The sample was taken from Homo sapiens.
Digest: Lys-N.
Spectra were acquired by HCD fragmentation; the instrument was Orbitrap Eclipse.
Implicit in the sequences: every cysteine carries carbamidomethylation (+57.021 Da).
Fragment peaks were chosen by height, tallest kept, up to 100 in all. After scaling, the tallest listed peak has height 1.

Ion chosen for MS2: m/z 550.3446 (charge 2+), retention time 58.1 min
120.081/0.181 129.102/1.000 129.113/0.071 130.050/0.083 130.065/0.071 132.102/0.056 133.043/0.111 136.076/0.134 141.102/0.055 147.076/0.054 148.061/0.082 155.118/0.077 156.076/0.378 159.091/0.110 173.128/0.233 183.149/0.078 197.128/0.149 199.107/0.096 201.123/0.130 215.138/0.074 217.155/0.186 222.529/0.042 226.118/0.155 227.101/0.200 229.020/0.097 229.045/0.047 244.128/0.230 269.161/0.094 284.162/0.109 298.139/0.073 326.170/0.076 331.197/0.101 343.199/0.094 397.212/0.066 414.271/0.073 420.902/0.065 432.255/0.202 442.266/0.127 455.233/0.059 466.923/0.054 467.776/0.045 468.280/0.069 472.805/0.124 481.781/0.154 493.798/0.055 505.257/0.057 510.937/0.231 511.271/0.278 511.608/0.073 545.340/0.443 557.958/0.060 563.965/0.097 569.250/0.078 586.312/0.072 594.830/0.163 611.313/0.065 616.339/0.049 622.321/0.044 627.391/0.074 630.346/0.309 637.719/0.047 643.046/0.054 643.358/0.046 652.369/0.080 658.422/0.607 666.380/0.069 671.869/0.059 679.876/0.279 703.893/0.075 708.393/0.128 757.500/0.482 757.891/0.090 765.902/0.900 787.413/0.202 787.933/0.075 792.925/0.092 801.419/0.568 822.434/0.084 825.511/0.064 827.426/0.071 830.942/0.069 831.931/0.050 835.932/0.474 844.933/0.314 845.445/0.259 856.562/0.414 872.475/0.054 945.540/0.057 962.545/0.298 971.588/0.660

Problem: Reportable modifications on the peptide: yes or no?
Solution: No, none.

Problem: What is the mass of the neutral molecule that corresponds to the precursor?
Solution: Multiplying (m/z − 1.00728) by 2 gives a neutral mass of 1098.675 Da.

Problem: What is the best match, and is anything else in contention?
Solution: KDVVILGRSL
Assignment confidence: confident, 99%
Next best: none in contention

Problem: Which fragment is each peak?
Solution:
mz,ion
129.113,imm. R
132.102,y1
201.123,y2-H2O
226.118,b2-H2O
227.101,b2-NH3
244.128,b2
326.170,b3-NH3
343.199,b3
414.271,a4
432.255,y4
442.266,b4
545.340,y5
658.422,y6
757.500,y7
856.562,y8
971.588,y9

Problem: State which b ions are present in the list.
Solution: b2, b3 and b4.

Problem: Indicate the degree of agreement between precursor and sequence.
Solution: Using the theoretical m/z of 550.3453, one obtains an error of -1.3 ppm.

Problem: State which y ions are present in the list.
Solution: y1, y4, y5, y6, y7, y8 and y9.